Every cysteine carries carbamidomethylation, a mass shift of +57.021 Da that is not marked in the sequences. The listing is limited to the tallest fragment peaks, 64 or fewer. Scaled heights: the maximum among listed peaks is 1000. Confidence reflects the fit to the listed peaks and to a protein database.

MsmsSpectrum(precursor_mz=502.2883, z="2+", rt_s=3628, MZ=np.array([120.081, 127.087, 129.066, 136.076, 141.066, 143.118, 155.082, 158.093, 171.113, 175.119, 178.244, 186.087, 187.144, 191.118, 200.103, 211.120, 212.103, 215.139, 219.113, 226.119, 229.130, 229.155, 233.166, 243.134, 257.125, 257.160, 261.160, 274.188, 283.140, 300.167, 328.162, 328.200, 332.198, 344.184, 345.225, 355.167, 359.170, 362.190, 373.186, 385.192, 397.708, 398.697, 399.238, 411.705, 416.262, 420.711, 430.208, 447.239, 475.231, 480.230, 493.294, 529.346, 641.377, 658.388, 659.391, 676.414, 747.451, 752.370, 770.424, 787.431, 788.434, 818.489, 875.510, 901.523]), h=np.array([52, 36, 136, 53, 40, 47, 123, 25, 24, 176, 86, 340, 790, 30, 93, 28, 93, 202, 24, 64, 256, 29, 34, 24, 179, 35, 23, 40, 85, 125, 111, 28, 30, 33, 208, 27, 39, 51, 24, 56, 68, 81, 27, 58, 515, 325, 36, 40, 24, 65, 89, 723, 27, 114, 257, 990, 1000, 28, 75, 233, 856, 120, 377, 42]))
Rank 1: GAGAAFLAAVR, 0.99
Error: +1.0 ppm; Matched intensity: 60%; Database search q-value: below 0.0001; Protein match: Ribosome-binding ATPase YchF (ychF, Q2RFN0); Species: Moorella thermoacetica; Observed mass: 1002.562 Da
Ion assignments: immonium F 120.081; b2 129.066; internal AV-CO 143.118; a3 158.093; internal AV 171.113; y1 175.119; b3 186.087; internal AF-CO 191.118; internal AGA 200.103; internal AF 219.113; a4 229.130; internal FL-CO 233.166; b4 257.125; y2-NH3 257.160; internal FL 261.160; y2 274.188; a5 300.167; b5 328.162; y3-NH3 328.200; internal AFL 332.198; y3 345.225; y4-NH3 399.238; y4 416.262; a6 447.239; b6 475.231; y5 529.346; y6-NH3 659.391; y6 676.414; y7 747.451; y8 818.489; y9 875.510

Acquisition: This one is from Moorella thermoacetica ATCC 39073. Conditions of this sample: strain: ATCC 39073. Digestion of the proteins employed trypsin. Mass spectrometer: Orbitrap Fusion Lumos. Fragmentation method: HCD.